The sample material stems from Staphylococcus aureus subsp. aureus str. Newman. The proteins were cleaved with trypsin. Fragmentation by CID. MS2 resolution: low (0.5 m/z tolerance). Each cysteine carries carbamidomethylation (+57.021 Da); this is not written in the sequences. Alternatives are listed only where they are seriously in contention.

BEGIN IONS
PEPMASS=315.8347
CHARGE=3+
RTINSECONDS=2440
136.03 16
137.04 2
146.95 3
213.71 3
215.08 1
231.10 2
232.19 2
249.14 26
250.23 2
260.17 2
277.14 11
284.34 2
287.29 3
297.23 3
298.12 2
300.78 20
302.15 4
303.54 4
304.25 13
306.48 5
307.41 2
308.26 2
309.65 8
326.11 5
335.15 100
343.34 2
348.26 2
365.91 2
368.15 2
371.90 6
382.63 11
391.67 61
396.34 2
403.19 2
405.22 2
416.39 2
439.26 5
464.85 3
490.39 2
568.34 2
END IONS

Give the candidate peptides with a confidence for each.
YLTEHFK(+8.01)
Confidence: 99%
Close rivals: n/a

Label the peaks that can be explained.
136.03 Y immonium; 249.14 a2; 277.14 b2; 302.15 y2; 335.15 y5 2+; 382.63 y6-H2O 2+; 391.67 y6 2+; 396.34 b6 2+; 439.26 y3; 568.34 y4

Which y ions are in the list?
y2, y3, y4, y5 and y6.